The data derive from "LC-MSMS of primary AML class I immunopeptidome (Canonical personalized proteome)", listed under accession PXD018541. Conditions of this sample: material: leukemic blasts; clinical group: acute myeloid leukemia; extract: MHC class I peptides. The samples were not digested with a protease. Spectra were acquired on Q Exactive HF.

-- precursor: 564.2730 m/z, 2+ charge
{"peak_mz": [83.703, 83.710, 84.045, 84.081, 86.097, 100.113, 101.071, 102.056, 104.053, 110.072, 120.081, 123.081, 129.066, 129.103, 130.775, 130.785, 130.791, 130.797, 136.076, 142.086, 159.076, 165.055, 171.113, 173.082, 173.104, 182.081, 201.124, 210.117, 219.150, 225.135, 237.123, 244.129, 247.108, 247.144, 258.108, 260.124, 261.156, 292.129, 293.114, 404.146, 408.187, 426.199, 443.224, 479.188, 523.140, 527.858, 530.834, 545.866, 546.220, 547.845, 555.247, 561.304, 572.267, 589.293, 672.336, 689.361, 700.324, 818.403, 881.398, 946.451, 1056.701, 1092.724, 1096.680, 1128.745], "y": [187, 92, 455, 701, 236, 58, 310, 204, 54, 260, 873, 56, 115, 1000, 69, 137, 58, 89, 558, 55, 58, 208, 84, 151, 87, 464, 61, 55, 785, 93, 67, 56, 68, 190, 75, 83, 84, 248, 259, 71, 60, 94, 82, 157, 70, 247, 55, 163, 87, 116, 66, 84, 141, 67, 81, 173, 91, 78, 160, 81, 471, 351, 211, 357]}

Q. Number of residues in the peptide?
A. Residue count: 9.

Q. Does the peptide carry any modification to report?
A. No reportable modification.

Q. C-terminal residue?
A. Y = tyrosine.

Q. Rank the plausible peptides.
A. FVKDAQEQY
Confidence in the match: almost certain

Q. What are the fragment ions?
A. 120.081 [imm. F] | 219.150 [a2] | 84.081 [imm. K-NH3] | 136.076 [imm. Y] | 182.081 [y1] | 84.045 [imm. E-H2O] | 101.071 [imm. Q] | 293.114 [y2-NH3] | 292.129 [y2-H2O] | 102.056 [imm. E] | 247.144 [b2] | 689.361 [b6] | 881.398 [y7] | 561.304 [b5] | 443.224 [int. KDAQ] | 946.451 [b8] | 672.336 [b6-NH3] | 818.403 [b7] | 237.123 [b4-NH3++]

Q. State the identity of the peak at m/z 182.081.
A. Assignment for m/z 182.081: y1, i.e. the last residue (Y), charge 1+.